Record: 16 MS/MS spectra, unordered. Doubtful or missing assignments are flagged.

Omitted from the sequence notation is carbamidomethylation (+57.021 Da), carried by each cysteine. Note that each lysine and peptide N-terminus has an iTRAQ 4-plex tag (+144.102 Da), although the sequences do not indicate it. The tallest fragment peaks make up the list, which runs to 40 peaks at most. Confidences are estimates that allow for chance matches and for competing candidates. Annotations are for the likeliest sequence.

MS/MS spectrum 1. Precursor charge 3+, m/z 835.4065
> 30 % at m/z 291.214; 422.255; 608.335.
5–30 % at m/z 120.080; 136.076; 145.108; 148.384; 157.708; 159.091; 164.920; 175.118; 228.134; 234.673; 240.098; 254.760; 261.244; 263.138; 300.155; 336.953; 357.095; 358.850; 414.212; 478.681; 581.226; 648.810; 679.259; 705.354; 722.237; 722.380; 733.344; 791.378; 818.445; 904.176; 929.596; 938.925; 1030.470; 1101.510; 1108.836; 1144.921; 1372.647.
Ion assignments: nothing assigned
First choice: not identified

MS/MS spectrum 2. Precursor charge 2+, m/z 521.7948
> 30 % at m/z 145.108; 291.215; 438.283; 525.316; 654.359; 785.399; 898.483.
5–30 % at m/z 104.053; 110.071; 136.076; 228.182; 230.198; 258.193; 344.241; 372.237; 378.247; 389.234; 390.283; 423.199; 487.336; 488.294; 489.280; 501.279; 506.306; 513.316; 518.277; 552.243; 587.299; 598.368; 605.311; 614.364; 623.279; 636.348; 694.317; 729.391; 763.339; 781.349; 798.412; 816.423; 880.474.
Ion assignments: nothing assigned
First choice: unassigned

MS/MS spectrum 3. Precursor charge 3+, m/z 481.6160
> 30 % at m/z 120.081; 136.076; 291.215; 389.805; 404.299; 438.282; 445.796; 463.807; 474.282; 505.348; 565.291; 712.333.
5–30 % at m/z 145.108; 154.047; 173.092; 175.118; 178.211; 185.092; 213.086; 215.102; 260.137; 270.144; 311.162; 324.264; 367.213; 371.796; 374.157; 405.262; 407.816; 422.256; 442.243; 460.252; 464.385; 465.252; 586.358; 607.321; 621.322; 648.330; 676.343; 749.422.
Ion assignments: 291.22 = y1 +K, 404.30 = y2 +L, 505.35 = y3 +T, 405.26 = b2 +FL, 565.29 = b3 +C, 712.33 = b4 +M[Oxidation], 648.33 = b4-CH4SO, 120.08 = immonium F, 145.11 = tag ion
First choice: FLCM[Oxidation]LLTLK (prob. 0.85); alternatively something unlisted (prob. 0.15)
Formula: C61[13C]6H115N13[15N]2O15S2 | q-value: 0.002 | Protein: Long-chain-fatty-acid--CoA ligase ACSBG2 (Acsbg2, Q2XU92) | Protein positions: 552-560

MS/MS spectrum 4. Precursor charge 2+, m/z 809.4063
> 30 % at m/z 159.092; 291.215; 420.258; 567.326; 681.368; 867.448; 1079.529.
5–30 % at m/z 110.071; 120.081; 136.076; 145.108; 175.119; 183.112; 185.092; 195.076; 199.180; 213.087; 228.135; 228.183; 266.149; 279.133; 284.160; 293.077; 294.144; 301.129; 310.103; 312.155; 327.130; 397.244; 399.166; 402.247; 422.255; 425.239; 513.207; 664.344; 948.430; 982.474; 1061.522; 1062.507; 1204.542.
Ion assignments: nothing assigned
First choice: not identified

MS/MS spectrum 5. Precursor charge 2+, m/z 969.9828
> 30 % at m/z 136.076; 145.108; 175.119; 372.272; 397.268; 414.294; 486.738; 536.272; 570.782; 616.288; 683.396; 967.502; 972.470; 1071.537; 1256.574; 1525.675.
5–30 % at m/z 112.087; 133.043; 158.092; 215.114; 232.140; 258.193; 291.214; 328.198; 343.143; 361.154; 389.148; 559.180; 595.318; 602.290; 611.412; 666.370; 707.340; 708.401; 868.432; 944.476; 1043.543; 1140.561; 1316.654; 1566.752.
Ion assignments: nothing assigned
First choice: not identified

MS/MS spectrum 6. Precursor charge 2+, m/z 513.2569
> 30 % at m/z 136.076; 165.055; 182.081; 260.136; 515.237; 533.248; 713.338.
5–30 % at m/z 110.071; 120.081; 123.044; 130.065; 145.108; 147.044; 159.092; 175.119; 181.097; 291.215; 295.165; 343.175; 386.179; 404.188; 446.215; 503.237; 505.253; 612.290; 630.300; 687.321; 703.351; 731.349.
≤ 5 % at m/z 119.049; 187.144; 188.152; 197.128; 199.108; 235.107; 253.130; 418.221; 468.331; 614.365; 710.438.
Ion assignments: nothing assigned
First choice: no confident match

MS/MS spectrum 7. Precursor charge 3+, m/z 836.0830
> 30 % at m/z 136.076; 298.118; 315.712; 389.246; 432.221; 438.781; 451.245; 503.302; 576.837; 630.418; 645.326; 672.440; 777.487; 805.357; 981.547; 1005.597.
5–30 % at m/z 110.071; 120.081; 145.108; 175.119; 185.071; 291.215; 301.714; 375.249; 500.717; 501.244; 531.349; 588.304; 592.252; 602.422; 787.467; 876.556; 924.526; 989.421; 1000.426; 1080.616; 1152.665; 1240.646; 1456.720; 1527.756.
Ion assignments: nothing assigned
First choice: unknown

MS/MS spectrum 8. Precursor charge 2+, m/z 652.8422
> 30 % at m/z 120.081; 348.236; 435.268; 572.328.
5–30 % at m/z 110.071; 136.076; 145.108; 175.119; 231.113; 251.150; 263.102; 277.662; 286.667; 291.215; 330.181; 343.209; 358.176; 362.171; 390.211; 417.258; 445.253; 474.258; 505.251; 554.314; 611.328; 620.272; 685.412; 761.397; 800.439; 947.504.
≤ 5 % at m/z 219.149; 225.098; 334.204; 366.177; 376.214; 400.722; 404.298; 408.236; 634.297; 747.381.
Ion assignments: nothing assigned
First choice: unidentified

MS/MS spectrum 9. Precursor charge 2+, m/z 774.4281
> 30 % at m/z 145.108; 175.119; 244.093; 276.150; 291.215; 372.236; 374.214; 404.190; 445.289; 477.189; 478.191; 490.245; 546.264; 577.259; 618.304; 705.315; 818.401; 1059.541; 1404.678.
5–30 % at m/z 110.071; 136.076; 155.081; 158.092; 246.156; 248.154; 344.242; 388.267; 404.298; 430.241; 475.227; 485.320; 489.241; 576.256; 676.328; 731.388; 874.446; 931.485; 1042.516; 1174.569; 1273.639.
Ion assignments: 291.22 = y1 +K, 404.30 = y2 +I, 372.24 = b3 +VGA, 475.23 = y6-NH3++, 344.24 = a3, 145.11 = tag ion
First choice: VGAPLICCEIK (prob. 0.35); alternatively something unlisted (prob. 0.65)

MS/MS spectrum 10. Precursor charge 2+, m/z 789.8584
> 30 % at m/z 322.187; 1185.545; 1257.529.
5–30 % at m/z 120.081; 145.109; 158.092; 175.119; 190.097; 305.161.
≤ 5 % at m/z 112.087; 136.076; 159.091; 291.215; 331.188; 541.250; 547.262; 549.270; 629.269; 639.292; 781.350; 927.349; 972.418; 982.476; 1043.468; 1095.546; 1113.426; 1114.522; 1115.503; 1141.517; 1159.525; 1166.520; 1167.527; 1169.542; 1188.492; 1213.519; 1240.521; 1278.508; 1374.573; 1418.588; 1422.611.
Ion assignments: nothing assigned
First choice: no reliable match

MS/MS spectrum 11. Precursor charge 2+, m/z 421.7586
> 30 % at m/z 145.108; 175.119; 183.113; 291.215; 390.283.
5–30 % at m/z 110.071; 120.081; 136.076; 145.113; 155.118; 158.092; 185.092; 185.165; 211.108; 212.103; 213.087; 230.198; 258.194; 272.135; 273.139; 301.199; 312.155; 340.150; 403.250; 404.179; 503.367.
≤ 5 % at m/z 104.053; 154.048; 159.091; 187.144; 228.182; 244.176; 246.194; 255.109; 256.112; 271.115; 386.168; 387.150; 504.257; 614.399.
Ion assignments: nothing assigned
First choice: none found

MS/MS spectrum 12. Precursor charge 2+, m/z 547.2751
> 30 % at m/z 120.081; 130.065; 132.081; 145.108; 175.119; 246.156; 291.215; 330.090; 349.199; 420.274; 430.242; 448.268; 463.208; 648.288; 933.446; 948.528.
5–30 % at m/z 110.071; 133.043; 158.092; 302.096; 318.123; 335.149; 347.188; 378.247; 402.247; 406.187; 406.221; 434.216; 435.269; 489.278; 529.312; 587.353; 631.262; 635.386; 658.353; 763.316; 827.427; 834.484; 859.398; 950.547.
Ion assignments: nothing assigned
First choice: no peptide assigned

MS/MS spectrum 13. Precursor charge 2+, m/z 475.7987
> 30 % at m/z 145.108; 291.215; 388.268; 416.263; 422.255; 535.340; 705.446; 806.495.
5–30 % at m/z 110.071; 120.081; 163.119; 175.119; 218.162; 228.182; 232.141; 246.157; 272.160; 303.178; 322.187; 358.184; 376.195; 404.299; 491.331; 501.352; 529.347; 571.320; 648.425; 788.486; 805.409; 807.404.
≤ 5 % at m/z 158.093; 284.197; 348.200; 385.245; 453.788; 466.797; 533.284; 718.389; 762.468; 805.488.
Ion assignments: nothing assigned
First choice: unidentified

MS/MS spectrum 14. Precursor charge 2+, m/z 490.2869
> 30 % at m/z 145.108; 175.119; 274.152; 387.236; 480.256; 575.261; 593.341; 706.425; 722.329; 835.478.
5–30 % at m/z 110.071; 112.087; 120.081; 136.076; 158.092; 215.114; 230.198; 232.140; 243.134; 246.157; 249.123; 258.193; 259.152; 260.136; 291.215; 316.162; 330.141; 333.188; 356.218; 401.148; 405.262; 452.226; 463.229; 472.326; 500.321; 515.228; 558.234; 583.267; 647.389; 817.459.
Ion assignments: nothing assigned
First choice: unassigned

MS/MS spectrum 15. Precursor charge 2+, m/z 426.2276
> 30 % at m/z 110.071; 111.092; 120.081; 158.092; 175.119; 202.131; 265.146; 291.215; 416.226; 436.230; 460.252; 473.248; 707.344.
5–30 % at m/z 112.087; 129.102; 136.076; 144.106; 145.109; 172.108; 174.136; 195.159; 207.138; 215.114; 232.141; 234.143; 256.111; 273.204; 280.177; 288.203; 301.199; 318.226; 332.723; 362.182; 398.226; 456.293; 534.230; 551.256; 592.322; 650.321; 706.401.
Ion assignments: nothing assigned
First choice: unassigned

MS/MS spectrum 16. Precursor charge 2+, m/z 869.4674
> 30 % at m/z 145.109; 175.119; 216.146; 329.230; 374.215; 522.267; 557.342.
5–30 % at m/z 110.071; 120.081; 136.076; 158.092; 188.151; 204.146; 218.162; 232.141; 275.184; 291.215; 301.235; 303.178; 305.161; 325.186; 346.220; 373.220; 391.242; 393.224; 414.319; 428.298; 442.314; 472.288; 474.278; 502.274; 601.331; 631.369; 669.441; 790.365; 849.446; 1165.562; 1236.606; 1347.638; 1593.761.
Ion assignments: 291.22 = y1 +K, 631.37 = y4 +PGW, 373.22 = b2 +VE, 472.29 = b3 +V, 601.33 = b4 +E, 136.08 = immonium Y, 145.11 = tag ion
First choice: VEVEYETLPGWK (prob. 0.65); alternatively something unlisted (prob. 0.35)

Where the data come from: The sample comes from Mus musculus. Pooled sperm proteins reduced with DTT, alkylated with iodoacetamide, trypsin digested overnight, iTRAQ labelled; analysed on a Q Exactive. Recorded for this sample: material: sperm; itraq mix: Cmtm4 knockout and wild type. The proteins had been digested by trypsin. Data acquired on Q Exactive.